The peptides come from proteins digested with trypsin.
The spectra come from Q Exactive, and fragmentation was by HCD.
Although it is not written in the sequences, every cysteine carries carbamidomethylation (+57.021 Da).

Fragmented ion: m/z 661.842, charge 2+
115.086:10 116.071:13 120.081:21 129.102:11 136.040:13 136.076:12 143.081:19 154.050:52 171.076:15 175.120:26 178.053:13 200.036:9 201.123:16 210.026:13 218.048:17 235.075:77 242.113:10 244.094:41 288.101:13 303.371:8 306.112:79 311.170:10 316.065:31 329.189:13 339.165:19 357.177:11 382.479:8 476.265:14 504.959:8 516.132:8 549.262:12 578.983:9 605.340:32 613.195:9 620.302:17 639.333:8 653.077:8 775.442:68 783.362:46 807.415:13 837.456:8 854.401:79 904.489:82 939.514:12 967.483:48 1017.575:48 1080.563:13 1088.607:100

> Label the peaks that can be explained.
175.120: y1 +R; 605.340: y5; 775.442: y7 +LG; 904.489: y8 +E; 1017.575: y9 +L; 1088.607: y10 +A; 235.075: b2 +SM(ox); 306.112: b3 +A; 171.076: b2-CH4SO; 242.113: b3-CH4SO; 288.101: b3-H2O; 136.076: immonium Y

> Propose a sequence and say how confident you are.
SM(ox)ALELGPYGIR, 99%

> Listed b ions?
b2 and b3.

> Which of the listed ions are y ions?
y1, y5, y7, y8, y9 and y10.